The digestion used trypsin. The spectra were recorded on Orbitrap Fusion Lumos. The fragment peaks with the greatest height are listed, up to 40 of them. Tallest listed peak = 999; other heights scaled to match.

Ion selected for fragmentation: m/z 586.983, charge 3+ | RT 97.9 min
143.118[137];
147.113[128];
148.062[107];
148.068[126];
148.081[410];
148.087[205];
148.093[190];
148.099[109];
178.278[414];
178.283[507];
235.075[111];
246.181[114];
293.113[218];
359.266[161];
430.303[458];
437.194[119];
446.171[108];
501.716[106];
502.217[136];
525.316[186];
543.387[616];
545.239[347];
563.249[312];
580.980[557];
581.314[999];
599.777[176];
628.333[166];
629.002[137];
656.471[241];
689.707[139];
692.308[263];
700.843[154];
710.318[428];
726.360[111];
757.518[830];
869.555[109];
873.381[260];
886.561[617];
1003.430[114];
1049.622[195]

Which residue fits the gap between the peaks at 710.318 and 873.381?
The difference is 163.063, which corresponds to tyrosine (Y), residue mass 163.063.

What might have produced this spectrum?
SM(ox)QTVFYETLLALVK (99%)

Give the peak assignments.
147.113 y(1), 235.075 b(2), 246.181 y(2), 293.113 int. YE, 359.266 y(3), 430.303 y(4), 446.171 b(4)-H2O, 525.316 y(9)^2, 543.387 y(5), 545.239 b(5)-H2O, 563.249 b(5), 580.980 precursor-H2O^3, 581.314 precursor-H2O^3 M+1, 656.471 y(6), 692.308 b(6)-H2O, 710.318 b(6), 757.518 y(7), 873.381 b(7), 886.561 y(8), 1049.622 y(9)

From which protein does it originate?
Isoleucine--tRNA ligase (ileS, Q45477), residues 739 to 753.

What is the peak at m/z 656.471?
The ion y(6) gives the peak at m/z 656.471; it corresponds to the last 6 residues (LLALVK), charge 1+.